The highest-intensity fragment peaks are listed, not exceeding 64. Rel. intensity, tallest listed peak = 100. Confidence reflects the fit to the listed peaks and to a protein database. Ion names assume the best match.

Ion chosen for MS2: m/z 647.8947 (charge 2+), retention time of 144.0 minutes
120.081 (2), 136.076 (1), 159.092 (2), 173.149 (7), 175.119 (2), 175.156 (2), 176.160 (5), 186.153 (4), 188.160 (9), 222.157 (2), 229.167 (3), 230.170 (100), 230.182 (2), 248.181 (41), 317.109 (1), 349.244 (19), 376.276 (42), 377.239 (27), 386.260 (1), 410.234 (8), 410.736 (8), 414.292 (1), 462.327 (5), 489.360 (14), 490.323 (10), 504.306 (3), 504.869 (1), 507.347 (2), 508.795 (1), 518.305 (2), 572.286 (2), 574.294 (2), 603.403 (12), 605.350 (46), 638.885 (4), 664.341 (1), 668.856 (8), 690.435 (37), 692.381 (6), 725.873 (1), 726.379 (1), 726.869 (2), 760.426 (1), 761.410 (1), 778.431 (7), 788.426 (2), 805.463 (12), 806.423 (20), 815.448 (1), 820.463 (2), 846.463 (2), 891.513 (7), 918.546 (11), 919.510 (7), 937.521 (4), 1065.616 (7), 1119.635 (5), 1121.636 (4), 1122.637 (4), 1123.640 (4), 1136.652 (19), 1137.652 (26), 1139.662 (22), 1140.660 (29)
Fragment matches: y1 +K[+229.1629] (376.276), y2 +I (489.360), y3 +N (603.403), y4 +S (690.435), y5 +D (805.463), y6 +L (918.546), b1 +[+229.1629]-F (377.239), b2 +L (490.323), b3 +D (605.350), b4 +S (692.381), b5 +N (806.423), b6 +I (919.510), a1 (349.244), a2 (462.327), a5 (778.431), a6 (891.513), parent-H2O 2+ (638.885), internal DSN (317.109), immonium F (120.081), cleaved tag (230.170)
Peptide candidates:
- [+229.1629]-FLDSNIK[+229.1629]	firm, 99%
Modifications: a TMT 6/10/11-plex tag on the N-terminus and a TMT 6/10/11-plex tag on K7
Calculated mass: 1293.7698 Da
Precursor mass error: +3.9 ppm
Matched intensity: 60%
Bonds covered: 6 of 6
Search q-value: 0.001
Species: Homo sapiens
Residues the ladder does not order: none

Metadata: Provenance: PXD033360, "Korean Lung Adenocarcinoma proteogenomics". The sample is from Homo sapiens. Sample conditions: material: lung tissue; clinical group: never-smoker lung adenocarcinoma without EGFR or ALK alteration; extract: tryptic peptides, high-pH reversed-phase fraction, global proteome; fraction: 15. Protease: trypsin. For these measurements the instrument was Q Exactive and fragmentation was done by HCD.